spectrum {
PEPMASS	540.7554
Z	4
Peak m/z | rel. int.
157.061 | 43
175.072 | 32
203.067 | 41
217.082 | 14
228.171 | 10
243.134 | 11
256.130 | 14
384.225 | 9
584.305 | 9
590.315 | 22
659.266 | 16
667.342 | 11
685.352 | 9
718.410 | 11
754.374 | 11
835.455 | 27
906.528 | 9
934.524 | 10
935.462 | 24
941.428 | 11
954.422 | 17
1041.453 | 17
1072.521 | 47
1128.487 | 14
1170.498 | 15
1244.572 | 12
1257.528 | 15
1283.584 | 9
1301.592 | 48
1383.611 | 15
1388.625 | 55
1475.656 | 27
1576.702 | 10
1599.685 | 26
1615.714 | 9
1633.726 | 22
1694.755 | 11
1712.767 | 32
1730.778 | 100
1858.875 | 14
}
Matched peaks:
590.315  y6
718.410  y7 +K
935.462  y9 +GC[Carbamidomethyl]
1072.521  y10 +H
1244.572  y12 +GD
1301.592  y13 +G
1388.625  y14 +S
1475.656  y15 +S
1576.702  y16 +T
1633.726  y17 +G
1730.778  y18 +P
1858.875  y19 +K
203.067  b2 +SD
584.305  b6
685.352  b7 +T
243.134  y2-18
1283.584  y13-18
1615.714  y17-18
1712.767  y18-18
667.342  b7-18
754.374  b8-18
941.428  b20-18(2+)
175.072  a2
217.082  int. SE
228.171  int. VK
256.130  int. PGT
384.225  int. KPGT
Proposed sequence: SDVKPGTSSGGDHGC[Carbamidomethyl]KGGKSEL
Reliability: 99%
Mods: carbamidomethylation on C15; Chemical formula: C86H142N28O35S; Calculated mass: 2158.9913 Da; Error: +0.5 ppm; Taxon: Caenorhabditis elegans; Observed mass: 2158.992 Da; Order taken from the database: S1-D2, G11-D12, G14-C15, G17-L22

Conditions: Sample source (organism): Caenorhabditis elegans. Recorded for this sample: strain: syp-4::ha(ie29); gfp::cosa-1(meIs8); genotype: HA-tagged SYP-4, GFP-tagged COSA-1; material: meiotic nuclei from germline; time: young adult (48 hours after L1); medium: peptone-enriched nematode growth medium with E. coli OP50; treatment: bait: anti-HA antibody (SYP-4::HA); extract: anti-HA immunoprecipitation, in-gel digestion. Proteins were proteolysed with chymotrypsin.